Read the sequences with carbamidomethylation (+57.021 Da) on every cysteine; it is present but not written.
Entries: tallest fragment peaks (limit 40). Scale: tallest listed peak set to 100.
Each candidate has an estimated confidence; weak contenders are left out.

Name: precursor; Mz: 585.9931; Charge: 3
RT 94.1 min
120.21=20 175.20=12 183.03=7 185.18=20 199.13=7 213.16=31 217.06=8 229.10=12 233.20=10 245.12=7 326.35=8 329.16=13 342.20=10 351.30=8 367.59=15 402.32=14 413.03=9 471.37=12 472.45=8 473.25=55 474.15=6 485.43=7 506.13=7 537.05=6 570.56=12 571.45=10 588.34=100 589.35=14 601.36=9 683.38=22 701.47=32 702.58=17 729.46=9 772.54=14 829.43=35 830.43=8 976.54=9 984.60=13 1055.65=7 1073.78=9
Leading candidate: VLLLDEPFGALDAQVR
Estimated probability: 99%
Runners-up: none
Chemical formula: C80H130N20O24 | Backbone bonds with an ion: 10 of 15 | Measured neutral mass: 1754.957 Da
Fragment annotation:
120.21	imm F
175.20	y1
185.18	a2
213.16	b2
326.35	b3
351.30	y6 2+
402.32	y3
473.25	y4
474.15	y4 isotope
588.34	y5
589.35	y5 isotope
683.38	b6
701.47	y6
702.58	y6 isotope
772.54	y7
829.43	y8 or y15 2+
976.54	y9
984.60	b9
1055.65	b10
1073.78	y10

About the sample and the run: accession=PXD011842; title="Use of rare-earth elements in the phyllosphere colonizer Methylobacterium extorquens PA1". The origin of the sample is Methylorubrum extorquens PA1. Sample conditions: strain: PA1; material: bacterial cells. Enzyme: trypsin. Data were collected with HCD fragmentation on Orbitrap Fusion. Fragment m/z values are accurate only to about 0.5.